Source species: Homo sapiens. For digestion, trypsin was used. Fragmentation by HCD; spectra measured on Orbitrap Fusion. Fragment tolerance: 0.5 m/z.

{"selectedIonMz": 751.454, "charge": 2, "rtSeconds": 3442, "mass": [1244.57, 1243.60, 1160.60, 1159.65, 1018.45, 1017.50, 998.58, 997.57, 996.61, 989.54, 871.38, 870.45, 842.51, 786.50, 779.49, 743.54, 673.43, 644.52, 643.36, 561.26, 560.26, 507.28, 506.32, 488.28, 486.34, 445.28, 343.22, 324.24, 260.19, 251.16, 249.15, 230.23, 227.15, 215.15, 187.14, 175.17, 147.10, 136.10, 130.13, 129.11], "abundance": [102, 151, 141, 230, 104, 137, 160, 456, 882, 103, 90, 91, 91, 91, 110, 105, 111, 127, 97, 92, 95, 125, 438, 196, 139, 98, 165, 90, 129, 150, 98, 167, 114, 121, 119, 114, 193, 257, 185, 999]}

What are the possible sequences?
LTKYPLLLDNIAK, 99%

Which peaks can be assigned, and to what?
147.10: y1; 445.28: y4; 560.26: y5; 673.43: y6; 786.50: y7; 996.61: y9; 1159.65: y10; 644.52: y11++; 215.15: b2; 343.22: b3; 506.32: b4; 129.11: y1-H2O; 488.28: b4-H2O; 187.14: a2; 136.10: imm(Y); 507.28: b4 isotope; 997.57: y9 isotope; 1160.60: y10 isotope